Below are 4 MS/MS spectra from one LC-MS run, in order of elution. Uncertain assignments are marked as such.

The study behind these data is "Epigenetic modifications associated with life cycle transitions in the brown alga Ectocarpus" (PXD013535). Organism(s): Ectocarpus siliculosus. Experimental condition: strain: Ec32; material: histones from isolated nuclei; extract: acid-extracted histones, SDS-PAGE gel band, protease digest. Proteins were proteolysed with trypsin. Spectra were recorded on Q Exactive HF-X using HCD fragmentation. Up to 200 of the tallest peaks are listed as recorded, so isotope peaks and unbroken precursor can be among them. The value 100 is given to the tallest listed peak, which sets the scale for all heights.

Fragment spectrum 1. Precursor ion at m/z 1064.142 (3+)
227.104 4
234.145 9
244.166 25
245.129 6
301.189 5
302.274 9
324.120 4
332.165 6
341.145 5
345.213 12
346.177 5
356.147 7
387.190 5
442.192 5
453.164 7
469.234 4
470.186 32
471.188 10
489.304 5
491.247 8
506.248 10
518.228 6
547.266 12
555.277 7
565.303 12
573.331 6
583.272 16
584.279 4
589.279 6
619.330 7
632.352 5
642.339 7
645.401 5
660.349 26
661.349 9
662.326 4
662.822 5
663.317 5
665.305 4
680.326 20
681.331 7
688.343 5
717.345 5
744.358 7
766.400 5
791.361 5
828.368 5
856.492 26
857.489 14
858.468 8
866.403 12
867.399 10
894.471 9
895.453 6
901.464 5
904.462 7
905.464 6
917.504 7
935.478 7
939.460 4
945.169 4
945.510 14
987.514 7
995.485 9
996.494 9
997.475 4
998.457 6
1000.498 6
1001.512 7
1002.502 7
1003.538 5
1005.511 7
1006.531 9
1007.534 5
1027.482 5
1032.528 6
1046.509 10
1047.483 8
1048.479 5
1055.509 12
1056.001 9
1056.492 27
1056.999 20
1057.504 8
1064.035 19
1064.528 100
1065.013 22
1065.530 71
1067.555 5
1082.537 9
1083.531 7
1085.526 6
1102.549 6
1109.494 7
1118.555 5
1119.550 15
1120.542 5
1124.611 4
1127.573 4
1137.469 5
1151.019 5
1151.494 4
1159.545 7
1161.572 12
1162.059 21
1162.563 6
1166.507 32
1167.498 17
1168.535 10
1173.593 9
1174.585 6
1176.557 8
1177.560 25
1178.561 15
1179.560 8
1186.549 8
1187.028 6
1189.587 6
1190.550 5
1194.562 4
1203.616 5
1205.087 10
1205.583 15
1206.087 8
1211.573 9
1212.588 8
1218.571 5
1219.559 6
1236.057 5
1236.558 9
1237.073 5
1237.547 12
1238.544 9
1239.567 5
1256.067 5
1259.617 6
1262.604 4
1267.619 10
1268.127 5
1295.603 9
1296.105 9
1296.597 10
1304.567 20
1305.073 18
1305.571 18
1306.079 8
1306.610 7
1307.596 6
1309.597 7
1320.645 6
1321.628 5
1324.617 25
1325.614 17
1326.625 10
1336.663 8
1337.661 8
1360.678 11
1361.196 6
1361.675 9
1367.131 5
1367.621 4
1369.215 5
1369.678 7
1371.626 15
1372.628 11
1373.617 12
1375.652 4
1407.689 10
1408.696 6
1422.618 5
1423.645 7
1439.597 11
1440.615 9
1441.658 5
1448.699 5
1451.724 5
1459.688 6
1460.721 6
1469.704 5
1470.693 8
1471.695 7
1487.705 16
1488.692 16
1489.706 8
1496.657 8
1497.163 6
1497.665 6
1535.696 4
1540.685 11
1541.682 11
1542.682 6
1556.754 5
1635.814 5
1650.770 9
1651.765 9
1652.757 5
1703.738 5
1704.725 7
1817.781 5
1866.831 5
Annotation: y2 (244.17), y3 (345.21), PFT internal (346.18), y4-NH3 (491.25), PFTGD internal (518.23), b4 (547.27), y5 (565.30), b10++ (589.28), a5 (632.35), b5-H2O (642.34), b5 (660.35), b5 isotope (661.35), y6-H2O (662.33), b11++ (662.82), y6 (680.33), y6 isotope (681.33), b12++ (744.36), y7 (866.40), y7 isotope (867.40), b7 (904.46), b7 isotope (905.46), b8-H2O (987.51), b8 (1005.51), y9 (1109.49), b10-H2O (1159.55), y10 (1166.51), b10 (1177.56), b10 isotope (1178.56), b10 2nd isotope (1179.56), y11-H2O (1219.56), y11 (1237.55), y11 isotope (1238.54), b21++ (1256.07), b22-H2O++ (1304.57), b22-H2O++ isotope (1305.07), b22-H2O++ 2nd isotope (1305.57), b22-H2O++ 3rd isotope (1306.08), b11-H2O (1306.61), b11-NH3 (1307.60), b11 (1324.62), b11 isotope (1325.61), b11 2nd isotope (1326.63), y13 (1439.60), b12-H2O (1469.70), b12-NH3 (1470.69), b12-NH3 isotope (1471.70), b12 (1487.71), y14 (1540.69), y14 isotope (1541.68), y14 2nd isotope (1542.68), b13 (1650.77), b13 isotope (1651.77), b13 2nd isotope (1652.76), y15 (1703.74), b15 (1866.83)
Sequence: EFNRIPFTGDFYYTDSAGNEWN(deam)GYTPK, confident, 99%
PTMs: deamidation on N22; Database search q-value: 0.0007; Protein match: N/a (Esi_0071_0117, D7G662); Order not fixed by the main ion series: E1-R4, P6-F7, G9-D10, N19-E20, G23-Y24, P26-K27

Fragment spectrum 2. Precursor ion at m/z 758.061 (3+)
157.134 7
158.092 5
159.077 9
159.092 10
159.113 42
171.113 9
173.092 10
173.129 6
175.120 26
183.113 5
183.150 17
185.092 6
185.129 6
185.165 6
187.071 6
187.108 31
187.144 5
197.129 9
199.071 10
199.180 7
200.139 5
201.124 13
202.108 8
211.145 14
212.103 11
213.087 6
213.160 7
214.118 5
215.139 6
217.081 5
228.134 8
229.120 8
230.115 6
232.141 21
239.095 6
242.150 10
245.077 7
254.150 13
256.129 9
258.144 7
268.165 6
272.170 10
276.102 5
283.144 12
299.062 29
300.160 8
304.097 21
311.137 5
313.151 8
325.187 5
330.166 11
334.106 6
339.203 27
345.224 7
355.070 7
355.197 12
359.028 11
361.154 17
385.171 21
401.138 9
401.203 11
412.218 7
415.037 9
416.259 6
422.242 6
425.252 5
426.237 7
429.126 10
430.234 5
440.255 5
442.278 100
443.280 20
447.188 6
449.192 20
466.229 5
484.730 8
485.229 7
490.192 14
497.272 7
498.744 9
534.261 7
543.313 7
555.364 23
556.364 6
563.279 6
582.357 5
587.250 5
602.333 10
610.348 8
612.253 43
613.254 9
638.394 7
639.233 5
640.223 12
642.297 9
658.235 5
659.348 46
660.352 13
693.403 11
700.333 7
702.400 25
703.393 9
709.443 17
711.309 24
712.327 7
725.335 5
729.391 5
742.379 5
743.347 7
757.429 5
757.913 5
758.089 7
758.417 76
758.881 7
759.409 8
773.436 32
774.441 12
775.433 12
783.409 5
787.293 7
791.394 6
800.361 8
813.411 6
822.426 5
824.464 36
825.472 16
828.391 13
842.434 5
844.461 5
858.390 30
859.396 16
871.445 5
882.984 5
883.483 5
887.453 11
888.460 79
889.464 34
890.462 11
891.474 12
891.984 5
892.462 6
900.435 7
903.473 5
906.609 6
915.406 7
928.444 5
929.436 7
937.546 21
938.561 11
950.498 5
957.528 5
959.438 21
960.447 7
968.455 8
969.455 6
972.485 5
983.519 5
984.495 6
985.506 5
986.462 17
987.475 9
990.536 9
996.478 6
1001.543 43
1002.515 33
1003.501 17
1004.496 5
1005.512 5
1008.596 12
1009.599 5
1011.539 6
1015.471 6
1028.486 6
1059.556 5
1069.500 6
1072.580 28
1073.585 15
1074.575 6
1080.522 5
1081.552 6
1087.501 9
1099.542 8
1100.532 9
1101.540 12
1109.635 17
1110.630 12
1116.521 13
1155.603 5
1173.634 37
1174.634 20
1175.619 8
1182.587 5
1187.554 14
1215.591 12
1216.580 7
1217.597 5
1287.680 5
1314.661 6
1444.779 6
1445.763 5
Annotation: y1-NH3 (158.09), a2 (159.11), y1 (175.12), b2 (187.11), y2 (232.14), PIG internal (268.17), DAM(ox) internal (334.11), PLQ internal (339.20), y3 (345.22), b3 (361.15), TAID internal (401.20), y4-NH3 (425.25), y4 (442.28), y4 isotope (443.28), IDAM(ox) internal (447.19), b4 (490.19), PLQTG internal (497.27), y5 (555.36), y5 isotope (556.36), b5 (587.25), y6-CH4SO (638.39), b6 (700.33), y6 (702.40), y7 (773.44), y7 isotope (774.44), y8-CH4SO (824.46), y8-CH4SO isotope (825.47), b7 (828.39), y17-H2O++ (882.98), y17-H2O++ isotope (883.48), y8 (888.46), y8 isotope (889.46), y8 2nd isotope (890.46), b8 (929.44), y9-CH4SO (937.55), b9-H2O (968.46), b9-H2O isotope (969.46), b9 (986.46), y9 (1001.54), y10 (1072.58), y10 isotope (1073.59), b10 (1099.54), y11-CH4SO (1109.64), y11-CH4SO isotope (1110.63), y11 (1173.63), y11 isotope (1174.63), b11-H2O (1182.59), y14 (1444.78)
Sequence: SVC(pam)EPLQTGITAIDAM(ox)IPIGR, fairly confident, 90%
PTMs: propionamide on C3 and oxidation on M16; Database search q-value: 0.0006; Protein match: ATP synthase subunit alpha, chloroplastic (atpA, D1J797); Order not fixed by the main ion series: S1-V2

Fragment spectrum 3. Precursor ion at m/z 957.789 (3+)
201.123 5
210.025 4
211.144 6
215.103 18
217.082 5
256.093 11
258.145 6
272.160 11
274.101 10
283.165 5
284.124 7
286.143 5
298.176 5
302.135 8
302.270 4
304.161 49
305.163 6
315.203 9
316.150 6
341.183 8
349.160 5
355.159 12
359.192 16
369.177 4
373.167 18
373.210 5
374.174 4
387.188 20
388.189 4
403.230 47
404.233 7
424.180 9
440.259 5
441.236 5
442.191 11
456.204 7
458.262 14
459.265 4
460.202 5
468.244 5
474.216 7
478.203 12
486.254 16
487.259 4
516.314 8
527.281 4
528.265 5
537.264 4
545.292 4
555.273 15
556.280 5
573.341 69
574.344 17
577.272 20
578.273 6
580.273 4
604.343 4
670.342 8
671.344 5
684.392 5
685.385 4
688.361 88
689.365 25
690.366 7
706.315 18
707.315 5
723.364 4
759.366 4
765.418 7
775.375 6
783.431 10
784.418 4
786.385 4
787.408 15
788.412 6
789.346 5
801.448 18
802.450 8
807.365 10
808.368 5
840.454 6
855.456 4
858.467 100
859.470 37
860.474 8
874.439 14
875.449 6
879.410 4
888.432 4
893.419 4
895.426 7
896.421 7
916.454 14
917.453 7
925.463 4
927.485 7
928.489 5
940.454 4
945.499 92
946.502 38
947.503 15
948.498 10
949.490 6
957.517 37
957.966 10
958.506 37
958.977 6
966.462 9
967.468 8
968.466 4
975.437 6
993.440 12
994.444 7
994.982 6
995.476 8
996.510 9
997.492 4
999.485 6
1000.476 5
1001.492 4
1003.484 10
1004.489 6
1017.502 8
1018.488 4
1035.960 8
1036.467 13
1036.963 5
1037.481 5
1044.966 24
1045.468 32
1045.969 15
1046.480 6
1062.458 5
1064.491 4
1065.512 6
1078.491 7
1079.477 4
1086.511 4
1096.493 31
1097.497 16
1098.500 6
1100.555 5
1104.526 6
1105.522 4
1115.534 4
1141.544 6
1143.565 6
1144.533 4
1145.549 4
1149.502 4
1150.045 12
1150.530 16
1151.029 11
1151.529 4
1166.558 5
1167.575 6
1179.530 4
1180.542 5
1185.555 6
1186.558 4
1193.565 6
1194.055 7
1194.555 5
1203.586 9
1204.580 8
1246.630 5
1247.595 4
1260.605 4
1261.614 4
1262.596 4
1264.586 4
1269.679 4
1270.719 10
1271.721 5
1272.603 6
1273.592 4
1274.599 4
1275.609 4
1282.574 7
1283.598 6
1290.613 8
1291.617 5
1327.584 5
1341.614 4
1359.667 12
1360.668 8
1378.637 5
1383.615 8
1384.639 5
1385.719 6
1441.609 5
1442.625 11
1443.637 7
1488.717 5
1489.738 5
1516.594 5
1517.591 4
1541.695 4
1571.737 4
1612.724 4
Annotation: LS internal (201.12), PL internal (211.14), b2 (215.10), DT internal (217.08), DTG-H2O internal (256.09), GLS internal (258.15), TGL internal (272.16), DTG internal (274.10), LSP internal (298.18), y2 (304.16), y2 isotope (305.16), b3 (316.15), PGGH internal (349.16), b4-H2O (355.16), TGLS internal (359.19), b4 (373.17), DTGL internal (387.19), DTGL internal isotope (388.19), y3 (403.23), y3 isotope (404.23), a5 (458.26), a5 isotope (459.27), b5-H2O (468.24), PGGHE internal (478.20), b5 (486.25), b5 isotope (487.26), y4 (516.31), b6-H2O (555.27), b6-H2O isotope (556.28), y5 (573.34), y5 isotope (574.34), PGGHEV internal (577.27), PGGHEV internal isotope (578.27), b7 (670.34), b7 isotope (671.34), y6 (688.36), y6 isotope (689.37), y6 2nd isotope (690.37), b8-H2O (765.42), b8 (783.43), y7-NH3 (784.42), b16-H2O++ (786.39), y7 (801.45), y7 isotope (802.45), y8-H2O (840.45), y8 (858.47), y8 isotope (859.47), y8 2nd isotope (860.47), b17++ (888.43), y9-H2O (927.49), y9-H2O isotope (928.49), y9 (945.50), y9 isotope (946.50), y9 2nd isotope (947.50), y9 3rd isotope (948.50), b20++ (1035.96), y19-NH3++ (1036.47), y19-NH3++ isotope (1036.96), y19++ (1044.97), y19++ isotope (1045.47), y19++ 2nd isotope (1045.97), y19++ 3rd isotope (1046.48), y10-H2O (1078.49), y10-NH3 (1079.48), y10 (1096.49), y10 isotope (1097.50), y10 2nd isotope (1098.50), y21++ (1150.05), y22++ (1193.57), b13 (1260.61), b13 isotope (1261.61), y11 (1282.57), y12 (1383.62), b15 (1488.72)
Sequence: VDTGLSPLPGGHEVETWC(triox)SGLDGLVER, fairly confident, 90%
PTMs: trioxidation on C18; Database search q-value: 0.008; Protein match: Fructose-bisphosphate aldolase (FBA1, D7FNZ9); Order not fixed by the main ion series: V1-D2, P9-E13, V14-E15, E26-R27

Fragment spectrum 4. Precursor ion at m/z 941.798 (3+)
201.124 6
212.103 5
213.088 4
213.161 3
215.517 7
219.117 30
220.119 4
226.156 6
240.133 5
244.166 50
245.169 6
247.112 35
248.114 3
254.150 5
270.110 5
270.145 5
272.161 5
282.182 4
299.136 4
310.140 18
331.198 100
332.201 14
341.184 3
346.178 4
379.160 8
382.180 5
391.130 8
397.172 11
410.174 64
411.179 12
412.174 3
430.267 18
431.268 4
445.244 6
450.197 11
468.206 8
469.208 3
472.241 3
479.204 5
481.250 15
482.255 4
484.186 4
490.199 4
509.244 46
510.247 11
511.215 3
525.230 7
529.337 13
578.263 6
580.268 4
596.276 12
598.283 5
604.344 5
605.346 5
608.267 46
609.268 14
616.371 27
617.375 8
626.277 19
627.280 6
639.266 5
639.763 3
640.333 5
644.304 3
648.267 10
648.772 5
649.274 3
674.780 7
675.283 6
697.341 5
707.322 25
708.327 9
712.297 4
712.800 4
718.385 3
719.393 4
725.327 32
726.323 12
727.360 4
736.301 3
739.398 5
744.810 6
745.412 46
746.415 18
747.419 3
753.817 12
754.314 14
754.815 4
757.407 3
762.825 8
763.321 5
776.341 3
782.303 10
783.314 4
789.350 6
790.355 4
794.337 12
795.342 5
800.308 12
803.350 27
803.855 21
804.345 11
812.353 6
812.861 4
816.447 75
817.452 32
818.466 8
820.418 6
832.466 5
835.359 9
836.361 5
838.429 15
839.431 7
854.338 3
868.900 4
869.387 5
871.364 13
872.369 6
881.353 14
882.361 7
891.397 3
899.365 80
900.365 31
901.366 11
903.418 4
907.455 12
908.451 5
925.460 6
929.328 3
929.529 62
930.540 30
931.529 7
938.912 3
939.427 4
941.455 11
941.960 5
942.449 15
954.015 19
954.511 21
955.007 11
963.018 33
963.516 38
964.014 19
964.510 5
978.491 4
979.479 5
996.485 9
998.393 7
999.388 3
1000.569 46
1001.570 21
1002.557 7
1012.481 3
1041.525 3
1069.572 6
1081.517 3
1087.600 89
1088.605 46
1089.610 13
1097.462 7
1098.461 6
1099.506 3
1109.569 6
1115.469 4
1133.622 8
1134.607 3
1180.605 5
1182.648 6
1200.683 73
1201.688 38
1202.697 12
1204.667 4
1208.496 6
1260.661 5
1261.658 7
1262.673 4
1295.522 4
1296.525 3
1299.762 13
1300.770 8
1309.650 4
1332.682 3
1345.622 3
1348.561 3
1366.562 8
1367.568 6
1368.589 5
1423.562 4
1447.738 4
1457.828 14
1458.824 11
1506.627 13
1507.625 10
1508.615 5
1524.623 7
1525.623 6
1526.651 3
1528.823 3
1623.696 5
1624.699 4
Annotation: TV internal (201.12), PD internal (213.09), VL internal (213.16), a2 (219.12), a2 isotope (220.12), y2-H2O (226.16), y2 (244.17), y2 isotope (245.17), b2 (247.11), b2 isotope (248.11), LSA-H2O internal (254.15), LSA internal (272.16), PPD internal (310.14), y3 (331.20), y3 isotope (332.20), b3-CH4SO (346.18), a3 (382.18), SEC(pam) internal (391.13), PPDS internal (397.17), b3 (410.17), b3 isotope (411.18), y4 (430.27), y4 isotope (431.27), b4-CH4SO (445.24), PPDSA internal (468.21), PPDSA internal isotope (469.21), a4 (481.25), a4 isotope (482.26), C(pam)PPD internal (484.19), VSEC(pam) internal (490.20), b4 (509.24), b4 isotope (510.25), PPDSAG internal (525.23), y5 (529.34), b5-H2O (578.26), b5 (596.28), y6 (616.37), y6 isotope (617.38), y7 (745.41), y7 isotope (746.42), y7 2nd isotope (747.42), y8 (816.45), y8 isotope (817.45), a7 (871.36), a7 isotope (872.37), b7-H2O (881.35), b7-H2O isotope (882.36), b7 (899.37), b7 isotope (900.37), b7 2nd isotope (901.37), y9 (929.53), y9 isotope (930.54), y20-H2O++ (954.02), y20-H2O++ isotope (954.51), y20-H2O++ 2nd isotope (955.01), y20++ (963.02), y20++ isotope (963.52), y20++ 2nd isotope (964.01), y20++ 3rd isotope (964.51), y10 (1000.57), y10 isotope (1001.57), y21-NH3++ (1041.53), y11 (1087.60), y11 isotope (1088.61), y11 2nd isotope (1089.61), y12 (1200.68), y12 isotope (1201.69), y12 2nd isotope (1202.70), b10 (1208.50), b11 (1295.52), b11 isotope (1296.53), y13 (1299.76), y13 isotope (1300.77), b12-H2O (1348.56), b12 (1366.56), b12 isotope (1367.57), y15 (1457.83), y15 isotope (1458.82), b14-H2O (1506.63), b14-H2O isotope (1507.63), b14 (1524.62), b14 isotope (1525.62), b15 (1623.70), b15 isotope (1624.70)
Sequence: M(ox)VYVSEC(pam)PPDSAGTVLSALAESVVSPK, leaning, 75%